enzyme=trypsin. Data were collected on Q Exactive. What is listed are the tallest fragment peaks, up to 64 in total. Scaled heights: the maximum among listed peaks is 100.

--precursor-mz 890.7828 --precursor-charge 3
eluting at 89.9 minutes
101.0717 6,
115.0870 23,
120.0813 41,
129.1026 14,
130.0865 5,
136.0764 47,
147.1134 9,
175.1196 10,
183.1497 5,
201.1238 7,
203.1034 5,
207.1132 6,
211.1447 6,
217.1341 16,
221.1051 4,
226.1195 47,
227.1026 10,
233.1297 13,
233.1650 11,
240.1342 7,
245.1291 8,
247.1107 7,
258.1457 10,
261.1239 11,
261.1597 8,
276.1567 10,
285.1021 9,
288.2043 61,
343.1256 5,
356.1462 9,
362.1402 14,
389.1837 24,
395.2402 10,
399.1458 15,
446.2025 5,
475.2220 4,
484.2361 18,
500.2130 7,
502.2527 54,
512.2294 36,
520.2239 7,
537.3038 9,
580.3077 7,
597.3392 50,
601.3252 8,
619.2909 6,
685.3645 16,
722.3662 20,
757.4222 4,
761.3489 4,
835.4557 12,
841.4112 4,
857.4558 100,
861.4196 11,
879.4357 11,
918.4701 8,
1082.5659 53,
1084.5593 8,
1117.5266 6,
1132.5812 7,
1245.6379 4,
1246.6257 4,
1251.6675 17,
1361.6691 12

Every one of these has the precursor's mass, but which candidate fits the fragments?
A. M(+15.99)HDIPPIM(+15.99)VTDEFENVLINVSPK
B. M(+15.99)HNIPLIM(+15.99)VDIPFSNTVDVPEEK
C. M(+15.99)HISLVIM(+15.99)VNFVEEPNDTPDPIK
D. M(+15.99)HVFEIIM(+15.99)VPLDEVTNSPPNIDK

The answer is M(+15.99)HNIPLIM(+15.99)VDIPFSNTVDVPEEK, option B. Matched ions (b and y): 2 for A, 12 for B, 2 for C and 3 for D.

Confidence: secure, 99%
Labelled peaks: immonium F 120.0813 | y1-H2O 129.1026 | y1-NH3 130.0865 | y1 147.1134 | y3 2+ 203.1034 | b2-CH4SO 221.1051 | y2-H2O 258.1457 | y2 276.1567 | b2 285.1021 | internal PEE 356.1462 | internal M(+15.99)VD 362.1402 | b3 399.1458 | internal PFSN 446.2025 | internal IM(+15.99)VD 475.2220 | y4-H2O 484.2361 | y4 502.2527 | b4 512.2294 | y5 601.3252 | internal PLIM(+15.99)VD 685.3645 | b6 722.3662 | b7 835.4557 | y10 1117.5266 | b10-CH4SO 1132.5812 | y12 1361.6691